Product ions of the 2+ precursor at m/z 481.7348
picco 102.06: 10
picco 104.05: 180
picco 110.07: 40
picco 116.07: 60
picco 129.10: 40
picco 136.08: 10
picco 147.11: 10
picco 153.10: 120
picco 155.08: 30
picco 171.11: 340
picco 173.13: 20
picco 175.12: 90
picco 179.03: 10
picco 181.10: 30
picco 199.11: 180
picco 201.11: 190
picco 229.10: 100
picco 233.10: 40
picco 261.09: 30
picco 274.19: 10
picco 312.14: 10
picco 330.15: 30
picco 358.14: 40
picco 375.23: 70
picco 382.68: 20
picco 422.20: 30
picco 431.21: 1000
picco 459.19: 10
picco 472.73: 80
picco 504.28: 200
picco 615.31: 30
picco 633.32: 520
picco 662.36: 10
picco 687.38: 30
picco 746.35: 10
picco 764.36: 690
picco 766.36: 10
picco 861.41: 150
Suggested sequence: TPMEETVR
Chance of being right: 0.99
Modifications: none; Formula: C39H67N11O15S; Theoretical neutral mass: 961.4539 Da; Precursor error: +1.2 ppm; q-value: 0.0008; Order not shown by the fragments: none
What each peak is: imm E = 102.06 | imm M = 104.05 | a2 = 171.11 | y1 = 175.12 | b2-H2O = 181.10 | b2 = 199.11 | int PM-CO = 201.11 | int PM = 229.10 | int ME-CO = 233.10 | int ME = 261.09 | y2 = 274.19 | b3-H2O = 312.14 | b3 = 330.15 | int PME = 358.14 | y3 = 375.23 | y6++ = 382.68 | y7-H2O++ = 422.20 | y7++ = 431.21 | b4 = 459.19 | p-H2O++ = 472.73 | y4 = 504.28 | y5-H2O = 615.31 | y5 = 633.32 | y6-H2O = 746.35 | y6 = 764.36 | y7 = 861.41

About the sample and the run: The sample derives from Mus musculus. The proteins underwent trypsin digestion. The experiment used Q Exactive as its mass spectrometer.